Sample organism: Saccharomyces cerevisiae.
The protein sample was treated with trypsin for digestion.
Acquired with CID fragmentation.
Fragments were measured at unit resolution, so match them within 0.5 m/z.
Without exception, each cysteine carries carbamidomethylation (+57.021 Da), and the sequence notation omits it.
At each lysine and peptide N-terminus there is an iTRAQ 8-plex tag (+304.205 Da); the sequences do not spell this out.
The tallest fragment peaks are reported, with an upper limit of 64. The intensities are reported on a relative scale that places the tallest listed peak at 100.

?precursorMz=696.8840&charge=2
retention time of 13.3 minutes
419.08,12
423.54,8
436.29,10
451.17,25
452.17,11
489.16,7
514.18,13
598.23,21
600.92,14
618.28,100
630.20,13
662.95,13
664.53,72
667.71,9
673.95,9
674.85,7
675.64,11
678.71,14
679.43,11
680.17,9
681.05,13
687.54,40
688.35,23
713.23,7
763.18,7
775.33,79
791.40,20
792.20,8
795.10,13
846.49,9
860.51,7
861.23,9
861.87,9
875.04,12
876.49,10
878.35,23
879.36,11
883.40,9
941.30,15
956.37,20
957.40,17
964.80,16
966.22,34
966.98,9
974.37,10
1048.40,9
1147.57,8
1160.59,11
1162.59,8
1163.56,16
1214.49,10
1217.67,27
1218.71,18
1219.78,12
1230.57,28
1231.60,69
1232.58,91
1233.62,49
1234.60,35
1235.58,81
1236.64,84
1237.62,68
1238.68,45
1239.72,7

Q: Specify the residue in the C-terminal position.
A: The residue is arginine (R).

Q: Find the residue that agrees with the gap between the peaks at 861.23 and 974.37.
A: Difference 113.14, in line with leucine or isoleucine (L/I) (residue mass 113.08).

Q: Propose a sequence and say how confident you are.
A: NLQDAMAVAR (99%)

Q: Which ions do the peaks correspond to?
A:
419.08,b1
514.18,b2-H2O
618.28,y6
687.54,precursor-H2O++
775.33,b4
846.49,b5
861.23,y8
974.37,y9
1048.40,b7
1147.57,b8

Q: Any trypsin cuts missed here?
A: Zero missed sites.

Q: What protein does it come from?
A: T-complex protein 1 subunit gamma (CCT3, P39077), residues 395 to 404.